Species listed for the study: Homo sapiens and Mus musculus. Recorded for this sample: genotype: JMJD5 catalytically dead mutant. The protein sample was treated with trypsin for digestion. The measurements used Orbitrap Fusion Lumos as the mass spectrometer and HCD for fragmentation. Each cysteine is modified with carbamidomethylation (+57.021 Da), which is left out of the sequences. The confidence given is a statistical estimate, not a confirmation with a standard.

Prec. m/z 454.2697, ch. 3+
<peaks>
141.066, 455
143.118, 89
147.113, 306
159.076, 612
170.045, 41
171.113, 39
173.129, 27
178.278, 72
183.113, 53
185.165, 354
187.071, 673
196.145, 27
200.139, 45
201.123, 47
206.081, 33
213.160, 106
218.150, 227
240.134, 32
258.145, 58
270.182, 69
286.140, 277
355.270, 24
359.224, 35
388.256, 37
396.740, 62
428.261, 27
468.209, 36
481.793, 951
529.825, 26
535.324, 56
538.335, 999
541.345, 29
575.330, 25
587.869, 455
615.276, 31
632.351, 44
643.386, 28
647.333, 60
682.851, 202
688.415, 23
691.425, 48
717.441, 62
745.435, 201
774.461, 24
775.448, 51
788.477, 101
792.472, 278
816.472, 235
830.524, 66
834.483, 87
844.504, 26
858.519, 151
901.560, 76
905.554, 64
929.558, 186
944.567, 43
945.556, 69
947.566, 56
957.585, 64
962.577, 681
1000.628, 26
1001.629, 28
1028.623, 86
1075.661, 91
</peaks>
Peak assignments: 143.118: internal LG-CO, 147.113: y1, 159.076: a2, 171.113: internal LG, 185.165: internal VL-CO, 187.071: b2, 200.139: y2-H2O, 201.123: y2-NH3, 213.160: internal VL, 218.150: y2, 258.145: a3, 270.182: internal VLG, 286.140: b3, 359.224: y10^3, 388.256: y4, 396.740: y7^2, 428.261: internal GITR, 481.793: y9^2, 529.825: y10-NH3^2, 535.324: y5, 538.335: y10^2, 587.869: y11^2, 643.386: y12-H2O^2, 691.425: y6, 774.461: y7-H2O, 775.448: y7-NH3, 792.472: y7, 905.554: y8, 944.567: y9-H2O, 945.556: y9-NH3, 962.577: y9, 1075.661: y10
Top hit: GEVLGITRFGLAK
Confidence in the match: confident
Mods: none | Chemical formula: C62H105N17O17 | Calculated monoisotopic mass: 1359.7874 Da | Mass error: -0.1 ppm | Explained intensity: 72% | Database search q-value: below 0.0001 | Measured neutral mass: 1359.787 Da | Order taken from the database: G1-E2, G10-L11